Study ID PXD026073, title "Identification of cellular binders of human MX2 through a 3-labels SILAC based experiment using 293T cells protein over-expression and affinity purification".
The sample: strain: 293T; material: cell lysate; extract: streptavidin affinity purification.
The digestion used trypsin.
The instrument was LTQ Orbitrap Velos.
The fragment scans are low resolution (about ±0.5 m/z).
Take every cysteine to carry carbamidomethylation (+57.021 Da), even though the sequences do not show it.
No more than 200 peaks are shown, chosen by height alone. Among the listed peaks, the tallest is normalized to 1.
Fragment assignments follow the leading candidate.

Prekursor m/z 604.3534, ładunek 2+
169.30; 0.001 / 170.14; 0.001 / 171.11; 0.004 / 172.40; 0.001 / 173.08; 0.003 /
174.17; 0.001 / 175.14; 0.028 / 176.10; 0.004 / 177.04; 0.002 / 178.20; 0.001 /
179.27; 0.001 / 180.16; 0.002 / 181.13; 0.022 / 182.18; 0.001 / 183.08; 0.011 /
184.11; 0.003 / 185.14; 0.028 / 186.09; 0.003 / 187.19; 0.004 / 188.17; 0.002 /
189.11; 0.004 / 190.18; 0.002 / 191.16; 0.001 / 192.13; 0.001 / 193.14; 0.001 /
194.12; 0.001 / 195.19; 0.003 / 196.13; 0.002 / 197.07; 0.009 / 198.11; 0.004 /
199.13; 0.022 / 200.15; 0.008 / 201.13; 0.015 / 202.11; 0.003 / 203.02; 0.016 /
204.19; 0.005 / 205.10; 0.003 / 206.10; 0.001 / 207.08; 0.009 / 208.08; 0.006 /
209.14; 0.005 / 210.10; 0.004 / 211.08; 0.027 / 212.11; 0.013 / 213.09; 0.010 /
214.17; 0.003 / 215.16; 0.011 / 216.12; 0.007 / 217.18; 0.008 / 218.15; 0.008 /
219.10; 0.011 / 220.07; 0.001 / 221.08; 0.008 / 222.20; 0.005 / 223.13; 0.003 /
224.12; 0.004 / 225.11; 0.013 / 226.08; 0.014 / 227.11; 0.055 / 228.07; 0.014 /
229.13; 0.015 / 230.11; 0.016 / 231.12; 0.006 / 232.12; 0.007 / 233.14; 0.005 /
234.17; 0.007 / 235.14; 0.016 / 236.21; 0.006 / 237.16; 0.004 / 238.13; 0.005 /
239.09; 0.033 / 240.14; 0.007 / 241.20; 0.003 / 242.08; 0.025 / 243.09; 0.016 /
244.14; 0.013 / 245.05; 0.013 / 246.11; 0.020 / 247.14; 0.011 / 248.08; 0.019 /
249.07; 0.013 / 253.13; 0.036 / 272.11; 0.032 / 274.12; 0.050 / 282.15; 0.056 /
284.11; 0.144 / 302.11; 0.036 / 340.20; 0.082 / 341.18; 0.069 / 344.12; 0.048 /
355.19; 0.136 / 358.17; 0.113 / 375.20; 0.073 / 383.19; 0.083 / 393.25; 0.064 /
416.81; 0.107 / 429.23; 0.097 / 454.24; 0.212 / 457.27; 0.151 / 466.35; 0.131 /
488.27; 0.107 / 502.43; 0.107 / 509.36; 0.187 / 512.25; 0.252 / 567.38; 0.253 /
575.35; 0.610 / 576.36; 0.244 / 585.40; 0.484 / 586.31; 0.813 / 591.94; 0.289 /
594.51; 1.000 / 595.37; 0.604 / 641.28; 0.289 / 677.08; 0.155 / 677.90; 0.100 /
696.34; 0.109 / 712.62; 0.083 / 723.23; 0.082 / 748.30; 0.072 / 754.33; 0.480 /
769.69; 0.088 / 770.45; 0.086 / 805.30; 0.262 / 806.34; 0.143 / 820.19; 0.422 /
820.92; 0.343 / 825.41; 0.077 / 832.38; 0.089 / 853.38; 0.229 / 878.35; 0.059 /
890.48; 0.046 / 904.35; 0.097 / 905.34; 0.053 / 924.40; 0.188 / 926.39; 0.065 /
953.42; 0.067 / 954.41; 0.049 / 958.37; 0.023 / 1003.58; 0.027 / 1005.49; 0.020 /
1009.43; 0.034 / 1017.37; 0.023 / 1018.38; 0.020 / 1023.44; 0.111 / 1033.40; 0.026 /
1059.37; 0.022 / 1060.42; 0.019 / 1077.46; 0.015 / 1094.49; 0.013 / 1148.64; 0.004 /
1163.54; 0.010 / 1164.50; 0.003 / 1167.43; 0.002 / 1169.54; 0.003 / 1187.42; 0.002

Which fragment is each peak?
181.13 y1 +R[Label:13C(6)], 282.15 y2 +T, 383.19 y3 +T, 512.25 y4 +E, 641.28 y5 +E, 754.33 y6 +L, 853.38 y7 +V, 924.40 y8 +A, 1023.44 y9 +V, 185.14 b2 +IA, 284.11 b3 +V, 355.19 b4 +A, 454.24 b5 +V, 567.38 b6 +L, 696.34 b7 +E, 825.41 b8 +E, 926.39 b9 +T, 1005.49 y9-H2O, 1009.43 b10-H2O

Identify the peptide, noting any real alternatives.
IAVAVLEETTR[Label:13C(6)] (confidence 99%)

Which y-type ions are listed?
y1, y2, y3, y4, y5, y6, y7, y8 and y9.

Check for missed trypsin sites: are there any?
No missed sites.

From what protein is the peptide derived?
RANBP2-like and GRIP domain-containing protein 1 (RGPD1, P0DJD0), residues 1476 to 1486; number of other genes with the same peptide: 4.